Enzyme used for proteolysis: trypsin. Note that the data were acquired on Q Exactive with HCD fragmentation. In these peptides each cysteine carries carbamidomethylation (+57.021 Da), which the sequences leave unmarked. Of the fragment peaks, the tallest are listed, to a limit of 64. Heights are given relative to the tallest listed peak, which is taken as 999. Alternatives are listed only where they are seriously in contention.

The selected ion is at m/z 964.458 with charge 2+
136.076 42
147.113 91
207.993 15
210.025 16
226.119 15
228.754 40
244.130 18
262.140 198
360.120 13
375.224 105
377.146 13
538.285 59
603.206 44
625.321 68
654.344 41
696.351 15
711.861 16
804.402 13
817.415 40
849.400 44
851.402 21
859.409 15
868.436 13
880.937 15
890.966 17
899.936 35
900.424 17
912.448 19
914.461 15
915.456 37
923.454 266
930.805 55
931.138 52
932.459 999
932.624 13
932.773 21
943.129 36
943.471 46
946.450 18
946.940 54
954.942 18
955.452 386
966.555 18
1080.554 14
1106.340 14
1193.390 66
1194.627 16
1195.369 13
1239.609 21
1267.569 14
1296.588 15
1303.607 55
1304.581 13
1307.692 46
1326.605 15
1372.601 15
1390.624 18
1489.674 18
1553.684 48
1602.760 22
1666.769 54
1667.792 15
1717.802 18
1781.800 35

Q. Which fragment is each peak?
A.
136.08	immonium Y
147.11	y1
244.13	y2-H2O
262.14	y2
360.12	b3-H2O
375.22	y3
377.15	internal-TM[Oxidation]Q
538.29	y4
603.21	b5-H2O
625.32	y5
654.34	y11(2+)
696.35	y6
711.86	y12(2+)
817.42	y14-CH4SO(2+)
849.40	y14(2+)
899.94	y15(2+)
932.46	precursor-CH4SO(2+)
955.45	precursor-H2O(2+)
1080.55	y9
1194.63	y10
1303.61	b11
1307.69	y11
1372.60	b12-H2O
1390.62	b12
1553.68	b13
1666.77	b14
1717.80	b15-CH4SO
1781.80	b15

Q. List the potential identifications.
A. ETM[Oxidation]QDLNDRLASYLDK
Est. probability: 99%